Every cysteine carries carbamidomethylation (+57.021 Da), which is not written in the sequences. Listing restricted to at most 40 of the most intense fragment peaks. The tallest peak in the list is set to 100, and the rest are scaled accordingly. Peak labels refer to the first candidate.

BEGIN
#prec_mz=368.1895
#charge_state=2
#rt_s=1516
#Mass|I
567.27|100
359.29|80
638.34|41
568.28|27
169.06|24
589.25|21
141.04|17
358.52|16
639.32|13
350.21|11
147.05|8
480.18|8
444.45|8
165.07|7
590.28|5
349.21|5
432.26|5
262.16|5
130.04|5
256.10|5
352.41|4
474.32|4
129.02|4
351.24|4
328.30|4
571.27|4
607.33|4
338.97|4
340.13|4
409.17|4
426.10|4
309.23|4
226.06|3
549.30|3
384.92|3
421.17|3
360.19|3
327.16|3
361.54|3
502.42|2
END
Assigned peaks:
y(1)-NH3: 130.04
a(2): 141.04
y(1): 147.05
b(2): 169.06
b(3): 256.10
y(2): 262.16
b(4)-H2O: 309.23
b(4): 327.16
p-H2O^2: 359.29
y(3): 409.17
b(5): 474.32
y(4): 480.18
y(5)-H2O: 549.30
y(5): 567.27
y(5) isotope: 568.28
b(6)-H2O: 571.27
b(6): 589.25
b(6) isotope: 590.28
y(6): 638.34
y(6) isotope: 639.32
Potential peptides:
- PASAFDK: confident
Modified residues: none | Elemental formula: C33H50N8O11 | Precursor error: +6.2 ppm | Bonds covered: 6 of 6 | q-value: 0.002 | Protein match: Glutamine synthetase (glnA1, P9WN39) | Taxon: Mycobacterium tuberculosis | Precursor neutral mass: 734.364 Da | Specificity: one end was not made by the enzyme | Order not fixed by the main ion series: none

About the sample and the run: Sample origin: Mycobacterium tuberculosis variant bovis BCG. The sample: strain: BCG; material: membrane vesicles; extract: SDS-PAGE in-gel tryptic digest. Digestion of the proteins employed trypsin. Note that the instrument was LTQ Orbitrap Velos Pro. Fragments were measured at unit resolution, so match them within 0.5 m/z.